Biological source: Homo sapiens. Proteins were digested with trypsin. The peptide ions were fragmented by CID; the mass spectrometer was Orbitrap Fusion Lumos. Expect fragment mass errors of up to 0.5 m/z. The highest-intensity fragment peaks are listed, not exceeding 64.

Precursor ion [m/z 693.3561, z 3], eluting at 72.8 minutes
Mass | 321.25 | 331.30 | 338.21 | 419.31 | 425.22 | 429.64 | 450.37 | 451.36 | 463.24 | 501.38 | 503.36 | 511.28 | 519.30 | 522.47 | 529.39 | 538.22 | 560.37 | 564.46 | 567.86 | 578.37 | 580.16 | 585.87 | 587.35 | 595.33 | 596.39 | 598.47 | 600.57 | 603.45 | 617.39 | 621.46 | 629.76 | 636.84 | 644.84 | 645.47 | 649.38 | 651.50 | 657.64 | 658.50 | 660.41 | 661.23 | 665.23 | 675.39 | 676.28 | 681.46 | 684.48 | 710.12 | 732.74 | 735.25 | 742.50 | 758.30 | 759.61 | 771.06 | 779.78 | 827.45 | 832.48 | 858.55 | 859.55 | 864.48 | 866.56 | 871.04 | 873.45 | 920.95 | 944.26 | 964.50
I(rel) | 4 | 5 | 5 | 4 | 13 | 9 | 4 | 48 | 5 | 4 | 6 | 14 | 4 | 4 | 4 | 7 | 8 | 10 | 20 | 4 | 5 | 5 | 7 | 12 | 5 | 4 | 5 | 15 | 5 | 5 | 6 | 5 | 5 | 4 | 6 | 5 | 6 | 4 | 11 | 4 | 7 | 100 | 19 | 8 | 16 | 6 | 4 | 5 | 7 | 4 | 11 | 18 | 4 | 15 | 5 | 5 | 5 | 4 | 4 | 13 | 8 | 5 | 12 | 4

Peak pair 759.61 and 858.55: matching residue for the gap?
The observed gap, 98.94, agrees with the residue mass of valine (V), 99.07.

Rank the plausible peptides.
[TMTpro]-NPDQVYLADYGLSYR
Posterior probability: 99%

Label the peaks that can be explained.
338.21 [y2+], 419.31 [b1+], 425.22 [y3+], 511.28 [b6++], 529.39 [y9++], 538.22 [y4+], 567.86 [b7++], 595.33 [y5+], 596.39 [y5+ isotope], 603.45 [b8++ or a3+], 660.41 [y11++], 758.30 [y6+], 759.61 [b4+], 771.06 [b11++], 827.45 [b12++], 858.55 [b5+], 871.04 [b13++], 873.45 [y7+]

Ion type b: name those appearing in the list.
b1, b4, b5, b6, b7, b11, b12 and b13.

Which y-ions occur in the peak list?
y2, y3, y4, y5, y6, y7, y9 and y11.

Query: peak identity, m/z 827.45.
The peak at m/z 827.45 is b12++: the first 12 residues (NPDQVYLADYGL), charge 2+.

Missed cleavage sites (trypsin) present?
None.